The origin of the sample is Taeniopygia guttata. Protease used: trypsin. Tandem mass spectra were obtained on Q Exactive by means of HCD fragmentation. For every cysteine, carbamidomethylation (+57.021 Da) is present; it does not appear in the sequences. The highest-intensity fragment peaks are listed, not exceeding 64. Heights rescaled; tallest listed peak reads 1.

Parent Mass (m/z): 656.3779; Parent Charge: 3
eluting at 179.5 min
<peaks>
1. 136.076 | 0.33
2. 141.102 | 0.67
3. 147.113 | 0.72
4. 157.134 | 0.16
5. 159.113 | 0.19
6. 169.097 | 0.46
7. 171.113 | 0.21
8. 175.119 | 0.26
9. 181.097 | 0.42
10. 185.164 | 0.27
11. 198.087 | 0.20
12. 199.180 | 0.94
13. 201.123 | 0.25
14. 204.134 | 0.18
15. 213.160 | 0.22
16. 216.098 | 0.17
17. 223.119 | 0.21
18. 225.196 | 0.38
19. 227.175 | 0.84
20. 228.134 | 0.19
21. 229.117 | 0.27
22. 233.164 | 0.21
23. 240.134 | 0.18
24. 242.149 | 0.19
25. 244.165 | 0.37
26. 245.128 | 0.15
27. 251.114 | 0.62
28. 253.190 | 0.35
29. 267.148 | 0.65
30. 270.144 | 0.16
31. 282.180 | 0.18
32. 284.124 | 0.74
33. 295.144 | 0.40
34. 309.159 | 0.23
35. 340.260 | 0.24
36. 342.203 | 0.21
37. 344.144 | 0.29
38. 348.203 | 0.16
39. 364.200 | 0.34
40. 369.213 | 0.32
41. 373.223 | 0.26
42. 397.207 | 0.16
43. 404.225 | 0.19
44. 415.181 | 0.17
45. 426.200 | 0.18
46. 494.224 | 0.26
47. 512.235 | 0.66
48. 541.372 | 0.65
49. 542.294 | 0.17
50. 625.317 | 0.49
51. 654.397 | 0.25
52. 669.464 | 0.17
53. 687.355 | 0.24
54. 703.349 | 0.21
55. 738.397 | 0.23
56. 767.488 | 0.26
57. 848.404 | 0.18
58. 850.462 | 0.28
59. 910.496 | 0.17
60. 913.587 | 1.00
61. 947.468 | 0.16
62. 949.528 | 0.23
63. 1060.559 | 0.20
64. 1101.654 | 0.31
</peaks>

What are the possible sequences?
PADLDILQSTPFKPLALK [very strong]

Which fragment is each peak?
141.102 a2 | 147.113 y1 | 169.097 b2 | 282.180 internal PLA | 284.124 b3 | 342.203 internal LDI | 344.144 internal DLD | 369.213 a4 | 373.223 internal PFK | 397.207 b4 | 415.181 internal ADLD | 494.224 b5-H2O | 512.235 b5 | 541.372 y5 | 625.317 b6 | 654.397 internal PFKPLA | 669.464 y6 | 738.397 b7 | 913.587 y8 | 1101.654 y10